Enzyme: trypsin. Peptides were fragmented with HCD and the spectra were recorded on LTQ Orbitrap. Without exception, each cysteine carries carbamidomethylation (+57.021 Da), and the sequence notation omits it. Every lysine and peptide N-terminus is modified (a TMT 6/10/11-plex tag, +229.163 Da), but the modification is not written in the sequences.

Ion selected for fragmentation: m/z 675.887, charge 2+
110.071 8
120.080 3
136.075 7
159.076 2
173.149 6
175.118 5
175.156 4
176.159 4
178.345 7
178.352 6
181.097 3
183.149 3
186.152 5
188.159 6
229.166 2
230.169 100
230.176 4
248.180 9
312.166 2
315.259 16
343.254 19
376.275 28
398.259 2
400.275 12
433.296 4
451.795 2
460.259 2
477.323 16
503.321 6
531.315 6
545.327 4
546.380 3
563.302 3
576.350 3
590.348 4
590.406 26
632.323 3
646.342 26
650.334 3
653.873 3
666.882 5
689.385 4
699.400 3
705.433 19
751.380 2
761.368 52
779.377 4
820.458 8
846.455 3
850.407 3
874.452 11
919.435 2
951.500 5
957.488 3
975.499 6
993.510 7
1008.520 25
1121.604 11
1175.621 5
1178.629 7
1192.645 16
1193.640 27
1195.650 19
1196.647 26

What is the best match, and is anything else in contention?
LGMDDLTK [99%]

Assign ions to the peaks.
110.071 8 ?
120.080 3 ?
136.075 7 ?
159.076 2 ?
173.149 6 ?
175.118 5 ?
175.156 4 ?
176.159 4 ?
178.345 7 ?
178.352 6 ?
181.097 3 ?
183.149 3 ?
186.152 5 ?
188.159 6 ?
229.166 2 ?
230.169 100 whole tag
230.176 4 ?
248.180 9 ?
312.166 2 ?
315.259 16 a1+
343.254 19 b1+
376.275 28 y1+
398.259 2 ?
400.275 12 b2+
433.296 4 ?
451.795 2 ?
460.259 2 ?
477.323 16 y2+
503.321 6 a3+
531.315 6 b3+
545.327 4 ?
546.380 3 ?
563.302 3 ?
576.350 3 ?
590.348 4 ?
590.406 26 y3+
632.323 3 ?
646.342 26 b4+
650.334 3 ?
653.873 3 ?
666.882 5 precursor-H2O++
689.385 4 ?
699.400 3 ?
705.433 19 y4+
751.380 2 ?
761.368 52 b5+
779.377 4 ?
820.458 8 y5+
846.455 3 a6+
850.407 3 ?
874.452 11 b6+
919.435 2 ?
951.500 5 y6+
957.488 3 b7-H2O+
975.499 6 b7+
993.510 7 ?
1008.520 25 y7+
1121.604 11 ?
1175.621 5 ?
1178.629 7 ?
1192.645 16 ?
1193.640 27 ?
1195.650 19 ?
1196.647 26 ?